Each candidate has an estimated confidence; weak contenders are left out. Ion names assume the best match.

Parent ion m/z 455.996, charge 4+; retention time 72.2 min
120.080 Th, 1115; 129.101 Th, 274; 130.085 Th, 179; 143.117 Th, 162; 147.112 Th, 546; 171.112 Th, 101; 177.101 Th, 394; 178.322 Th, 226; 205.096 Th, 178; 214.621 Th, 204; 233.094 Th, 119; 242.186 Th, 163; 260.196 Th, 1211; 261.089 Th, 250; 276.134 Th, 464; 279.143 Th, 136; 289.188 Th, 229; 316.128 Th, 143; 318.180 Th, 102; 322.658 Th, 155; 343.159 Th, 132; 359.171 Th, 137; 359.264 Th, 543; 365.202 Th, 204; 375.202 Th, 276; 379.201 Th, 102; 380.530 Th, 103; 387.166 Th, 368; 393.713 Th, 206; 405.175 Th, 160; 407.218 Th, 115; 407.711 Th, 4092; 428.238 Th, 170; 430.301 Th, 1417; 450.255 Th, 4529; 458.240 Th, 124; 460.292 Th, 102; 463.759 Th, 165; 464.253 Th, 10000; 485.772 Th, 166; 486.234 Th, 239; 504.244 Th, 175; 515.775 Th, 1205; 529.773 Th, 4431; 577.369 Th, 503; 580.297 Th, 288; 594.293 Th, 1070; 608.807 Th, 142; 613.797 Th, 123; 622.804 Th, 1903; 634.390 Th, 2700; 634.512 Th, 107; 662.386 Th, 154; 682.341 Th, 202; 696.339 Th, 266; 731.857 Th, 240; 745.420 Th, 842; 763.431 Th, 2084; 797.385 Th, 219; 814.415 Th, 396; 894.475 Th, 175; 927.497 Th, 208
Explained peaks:
ion	m/z
b(8)++	464.253
b(9)++	529.773
b(7)++	407.711
y(6)	634.390
y(7)	763.431
b(11)++	622.804
y(4)	430.301
y(2)	260.196
immonium F	120.080
b(10)++	594.293
y(7)-H2O	745.420
y(1)	147.112
y(3)	359.264
y(5)	577.369
internal-GFA	276.134
b(7)	814.415
internal-GF-CO	177.101
internal-GFAV	375.202
y(1)-H2O	129.101
b(12)++	696.339
internal-ME	261.089
b(13)++	731.857
y(5)++	289.188
b(7)-NH3	797.385
b(8)	927.497
b(3)++	214.621
y(1)-NH3	130.085
internal-GF	205.096
y(8)	894.475
b(3)	428.238
y(2)-H2O	242.186
internal-LG-CO	143.117
internal-EGFA	405.175
b(5)++	322.658
b(4)++	279.143
b(11)-H2O++	613.797
internal-ME-CO	233.094
internal-FAV	318.180
b(6)++	379.201
internal-LG	171.112
Shortlist:
- RRDESLGLMEGFAVLK (confident)
PTMs: none
Formula: C79H133N23O24S
Theoretical neutral mass: 1819.9615 Da
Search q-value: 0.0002
Stretches of unproven order: R1-D3

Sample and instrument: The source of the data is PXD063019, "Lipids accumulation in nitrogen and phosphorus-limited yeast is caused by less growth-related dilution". The study's record names Yarrowia lipolytica and Rhodotorula toruloides. The proteins had been digested by trypsin. Note that fragmentation was by HCD.